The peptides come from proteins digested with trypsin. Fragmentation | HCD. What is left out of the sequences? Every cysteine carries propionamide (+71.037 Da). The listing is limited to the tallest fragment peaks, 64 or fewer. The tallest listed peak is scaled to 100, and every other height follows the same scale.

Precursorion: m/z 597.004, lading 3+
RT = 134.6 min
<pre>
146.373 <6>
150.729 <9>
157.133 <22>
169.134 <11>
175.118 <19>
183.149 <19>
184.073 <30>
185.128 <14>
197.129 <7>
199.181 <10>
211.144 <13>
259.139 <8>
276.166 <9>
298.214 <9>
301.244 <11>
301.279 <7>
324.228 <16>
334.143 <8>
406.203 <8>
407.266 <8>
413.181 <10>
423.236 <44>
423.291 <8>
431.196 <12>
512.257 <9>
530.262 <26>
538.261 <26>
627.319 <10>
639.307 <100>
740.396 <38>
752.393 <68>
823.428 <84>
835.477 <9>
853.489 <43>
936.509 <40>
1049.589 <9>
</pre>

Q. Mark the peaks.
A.
y1 +R	175.118
y2 +T	276.166
y3 +F	423.236
y4 +D	538.261
y5 +T	639.307
y6 +I	752.393
y7 +A	823.428
y8 +L	936.509
y9 +L	1049.589
b3 +VSM[Oxidation]	334.143
b4 +P	431.196
b5 +V	530.262
b6 +P	627.319
b7 +I	740.396
b8 +L	853.489
y2-NH3	259.139
y3-NH3	406.203
b4-H2O	413.181
b5-H2O	512.257
b8-H2O	835.477
int. LA-CO	157.133
int. PV-CO	169.134
int. PI-CO	183.149
int. LA	185.128
int. PV	197.129
int. PI	211.144
int. LLA	298.214
int. PIL	324.228
int. PVPI	407.266

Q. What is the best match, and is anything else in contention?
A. VSM[Oxidation]PVPILLAITDFTR (confidence 99%)